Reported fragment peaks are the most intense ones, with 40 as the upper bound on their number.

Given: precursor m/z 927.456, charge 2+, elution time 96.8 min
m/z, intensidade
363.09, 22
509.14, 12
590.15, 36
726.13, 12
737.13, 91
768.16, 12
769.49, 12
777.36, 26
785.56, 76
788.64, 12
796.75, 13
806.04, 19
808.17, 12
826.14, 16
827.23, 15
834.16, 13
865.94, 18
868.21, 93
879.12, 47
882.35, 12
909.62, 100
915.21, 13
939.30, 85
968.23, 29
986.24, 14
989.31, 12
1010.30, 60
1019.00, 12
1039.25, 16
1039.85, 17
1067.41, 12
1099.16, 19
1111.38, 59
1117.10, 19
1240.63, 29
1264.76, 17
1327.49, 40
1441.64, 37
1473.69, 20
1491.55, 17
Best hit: ELGLNSETAAMFNITSR (prob. 0.99)
PTMs: none | Chemical formula: C78H128N22O28S | Monoisotopic mass: 1852.8989 Da | Order not fixed by the main ion series: E1-L4, N13-I14, T15-R17
Explained peaks: {"y3": 363.09, "b5-H2O": 509.14, "y5": 590.15, "b7-NH3": 726.13, "y6": 737.13, "b8-H2O": 826.14, "y7": 868.21, "b9": 915.21, "y8": 939.30, "b10-H2O": 968.23, "b10": 986.24, "y9": 1010.30, "y10": 1111.38, "y11": 1240.63, "y12": 1327.49, "y13": 1441.64, "b14": 1491.55}

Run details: Cleavage enzyme: trypsin. Note that the data were acquired on Orbitrap Fusion Lumos with CID fragmentation. Fragments were measured at unit resolution, so match them within 0.5 m/z.